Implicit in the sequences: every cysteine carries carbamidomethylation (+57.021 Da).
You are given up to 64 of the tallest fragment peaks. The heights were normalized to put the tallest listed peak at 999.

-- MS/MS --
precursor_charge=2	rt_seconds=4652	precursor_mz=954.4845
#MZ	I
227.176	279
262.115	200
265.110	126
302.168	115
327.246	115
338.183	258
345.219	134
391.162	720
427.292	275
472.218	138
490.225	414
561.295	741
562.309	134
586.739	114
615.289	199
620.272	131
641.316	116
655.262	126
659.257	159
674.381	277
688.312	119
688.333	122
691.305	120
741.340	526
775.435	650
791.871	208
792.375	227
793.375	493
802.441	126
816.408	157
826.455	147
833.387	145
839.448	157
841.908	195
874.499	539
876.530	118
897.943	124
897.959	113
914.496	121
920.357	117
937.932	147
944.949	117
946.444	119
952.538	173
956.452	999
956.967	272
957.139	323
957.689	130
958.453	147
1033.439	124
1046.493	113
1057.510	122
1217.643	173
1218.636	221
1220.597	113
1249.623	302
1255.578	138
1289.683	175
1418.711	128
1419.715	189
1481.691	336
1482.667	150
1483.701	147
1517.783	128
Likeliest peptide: IIVTPEDAIYGWNFNR
Confidence: 99%
Also possible: none
Mods: none; Calculated mass: 1906.9577 Da; Bond coverage: 8 of 15; Protein match: Pantetheinase (VNN1, O95497); Location: 74-89; Taxon: Homo sapiens; Termini: one end was not made by the enzyme; Order not shown by the fragments: P5-E6, D7-A8, G11-R16
Matched peaks: b2+ 227.176, b4+ 427.292, y12++ 741.340, y13++ 791.871, y13++ isotope 792.375, y6+ 793.375, b8+ 839.448, y15++ 897.943, b9+ 952.538, y7+ 956.452, y10+ 1255.578, y12+ 1481.691

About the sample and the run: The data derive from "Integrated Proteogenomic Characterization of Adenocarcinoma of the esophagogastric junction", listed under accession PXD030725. This one is from Homo sapiens. Sample details: material: esophagogastric junction tissue. Digestion protease: trypsin. Instrument = autoflex.